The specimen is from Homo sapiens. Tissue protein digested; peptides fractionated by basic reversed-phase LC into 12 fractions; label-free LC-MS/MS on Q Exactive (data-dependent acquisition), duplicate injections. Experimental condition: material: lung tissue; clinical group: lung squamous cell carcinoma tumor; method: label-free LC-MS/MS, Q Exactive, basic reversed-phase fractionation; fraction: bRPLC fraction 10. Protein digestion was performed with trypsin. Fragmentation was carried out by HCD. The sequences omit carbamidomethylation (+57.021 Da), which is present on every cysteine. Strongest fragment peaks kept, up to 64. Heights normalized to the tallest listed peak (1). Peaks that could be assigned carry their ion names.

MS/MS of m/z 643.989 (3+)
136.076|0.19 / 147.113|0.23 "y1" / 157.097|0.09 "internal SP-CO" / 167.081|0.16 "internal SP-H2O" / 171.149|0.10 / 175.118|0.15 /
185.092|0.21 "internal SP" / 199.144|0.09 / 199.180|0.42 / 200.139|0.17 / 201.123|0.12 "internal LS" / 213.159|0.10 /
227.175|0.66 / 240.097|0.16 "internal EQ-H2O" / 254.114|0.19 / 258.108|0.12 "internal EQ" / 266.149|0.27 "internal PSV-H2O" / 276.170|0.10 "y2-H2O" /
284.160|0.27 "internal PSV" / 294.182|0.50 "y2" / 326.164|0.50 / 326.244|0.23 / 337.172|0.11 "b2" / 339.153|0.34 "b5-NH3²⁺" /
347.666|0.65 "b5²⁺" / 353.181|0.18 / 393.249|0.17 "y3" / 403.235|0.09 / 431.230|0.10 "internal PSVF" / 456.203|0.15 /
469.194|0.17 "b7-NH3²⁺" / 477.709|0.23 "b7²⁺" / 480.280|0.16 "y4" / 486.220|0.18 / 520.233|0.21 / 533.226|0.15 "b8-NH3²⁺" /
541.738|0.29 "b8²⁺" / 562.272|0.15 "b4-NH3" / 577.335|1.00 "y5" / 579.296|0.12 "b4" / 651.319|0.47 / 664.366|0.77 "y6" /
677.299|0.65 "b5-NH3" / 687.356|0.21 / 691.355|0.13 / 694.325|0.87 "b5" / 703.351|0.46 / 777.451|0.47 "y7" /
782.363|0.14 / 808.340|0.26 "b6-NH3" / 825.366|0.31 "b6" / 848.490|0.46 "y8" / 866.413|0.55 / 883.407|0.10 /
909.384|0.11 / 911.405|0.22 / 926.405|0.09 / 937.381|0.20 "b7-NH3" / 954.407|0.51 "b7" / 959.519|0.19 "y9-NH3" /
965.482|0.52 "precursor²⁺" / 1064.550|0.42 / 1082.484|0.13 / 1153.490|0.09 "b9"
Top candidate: [Carbamyl]-HRLEDMEQALSPSVFK
Match probability: 99%
Next best: none close
Theoretical neutral mass: 1928.9414 Da
Source protein: Plasma protease C1 inhibitor (SERPING1, P05155)
Protein positions: 365-380
Taxon: Homo sapiens
Observed mass: 1928.945 Da
Residues the ladder does not order: H1-R2, L3-E4